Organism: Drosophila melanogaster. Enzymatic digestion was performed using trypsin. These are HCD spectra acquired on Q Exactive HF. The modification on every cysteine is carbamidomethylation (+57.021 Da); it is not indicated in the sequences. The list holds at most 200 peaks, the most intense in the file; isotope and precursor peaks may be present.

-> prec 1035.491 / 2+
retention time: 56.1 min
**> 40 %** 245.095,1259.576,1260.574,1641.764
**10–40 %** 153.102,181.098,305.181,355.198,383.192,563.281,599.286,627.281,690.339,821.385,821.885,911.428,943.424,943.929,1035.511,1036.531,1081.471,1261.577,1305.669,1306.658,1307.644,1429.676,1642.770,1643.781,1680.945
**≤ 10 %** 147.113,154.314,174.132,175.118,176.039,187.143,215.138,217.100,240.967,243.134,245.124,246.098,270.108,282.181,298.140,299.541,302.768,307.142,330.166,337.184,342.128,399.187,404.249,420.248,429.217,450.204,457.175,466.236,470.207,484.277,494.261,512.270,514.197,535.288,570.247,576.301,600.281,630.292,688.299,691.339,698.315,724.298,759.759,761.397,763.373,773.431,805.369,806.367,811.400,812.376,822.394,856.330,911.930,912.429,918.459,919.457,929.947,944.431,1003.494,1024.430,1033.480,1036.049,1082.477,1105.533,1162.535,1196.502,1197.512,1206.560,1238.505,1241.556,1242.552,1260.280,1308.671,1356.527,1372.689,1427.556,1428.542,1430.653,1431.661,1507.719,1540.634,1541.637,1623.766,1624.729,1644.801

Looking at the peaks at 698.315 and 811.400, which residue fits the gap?
The step is 113.085; leucine or isoleucine (L/I) has residue mass 113.084 and matches it.

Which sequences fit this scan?
ALPM(ox)PDGLPEDIDNGDVSAK, probability 0.99

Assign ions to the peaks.
1259.576 → y12
1260.574 → y12 iso1
1641.764 → y16
1642.770 → y16 iso1
627.281 → internal PM(ox)PDGL
1643.781 → y16 iso2
821.385 → y16(2+)
690.339 → y7
821.885 → y16(2+) iso1
943.424 → y18(2+)
943.929 → y18(2+) iso1
1429.676 → y14
1261.577 → y12 iso2
383.192 → internal PDGL
911.428 → y18-CH4SO(2+)
305.181 → y3
805.369 → y8
918.459 → y9
911.930 → y18-CH4SO(2+) iso1
944.431 → y18(2+) iso2
404.249 → y4
1241.556 → y12-H2O
1623.766 → y16-H2O
812.376 → y16-H2O(2+)
270.108 → internal PDG
1033.480 → y10
282.181 → b3
1242.552 → y12-H2O iso1
457.175 → internal PM(ox)PD
147.113 → y1
698.315 → b7
630.292 → y12(2+)
919.457 → y9 iso1
514.197 → internal PM(ox)PDG
1624.729 → y16-NH3
691.339 → y7 iso1
429.217 → b4
576.301 → y6
806.367 → y8 iso1
912.429 → y18-CH4SO(2+) iso2
811.400 → b8
822.394 → y16(2+) iso2
1162.535 → y11
1003.494 → p-CH4SO(2+)
342.128 → internal PED
Probable co-eluting peptide: TLDSIIACDGPDNEVYCK (2+, m/z 1035.47): b2 215.138, y2 307.142, b3 330.166, y3 470.207, y11 1356.527, y12 1427.556, y13 1540.634